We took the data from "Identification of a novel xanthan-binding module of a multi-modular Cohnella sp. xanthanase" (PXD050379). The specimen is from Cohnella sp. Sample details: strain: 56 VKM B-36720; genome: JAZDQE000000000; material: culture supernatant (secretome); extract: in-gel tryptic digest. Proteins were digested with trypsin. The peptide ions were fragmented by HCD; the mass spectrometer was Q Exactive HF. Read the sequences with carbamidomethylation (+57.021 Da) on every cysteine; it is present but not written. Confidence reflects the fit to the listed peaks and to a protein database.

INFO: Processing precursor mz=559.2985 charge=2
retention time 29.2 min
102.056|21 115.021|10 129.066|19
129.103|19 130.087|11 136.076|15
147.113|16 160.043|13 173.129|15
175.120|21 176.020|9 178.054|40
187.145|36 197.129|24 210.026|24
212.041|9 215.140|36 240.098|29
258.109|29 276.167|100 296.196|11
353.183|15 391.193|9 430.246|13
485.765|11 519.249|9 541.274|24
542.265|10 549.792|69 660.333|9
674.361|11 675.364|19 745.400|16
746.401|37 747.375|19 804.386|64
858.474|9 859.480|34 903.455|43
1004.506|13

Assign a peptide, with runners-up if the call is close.
ITVGSAEQNAK, confident, 99%

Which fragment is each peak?
102.056,immonium E
129.103,y1-H2O
130.087,y1-NH3
147.113,y1
187.145,a2
197.129,b2-H2O
215.140,b2
296.196,b3-H2O
660.333,y6
804.386,y8
903.455,y9
1004.506,y10

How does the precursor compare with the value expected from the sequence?
Compared with the calculated m/z (559.2960), the error amounts to +4.4 ppm.

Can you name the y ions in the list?
y1, y6, y8, y9 and y10.

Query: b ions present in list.
b2.

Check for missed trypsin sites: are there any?
No missed cleavages.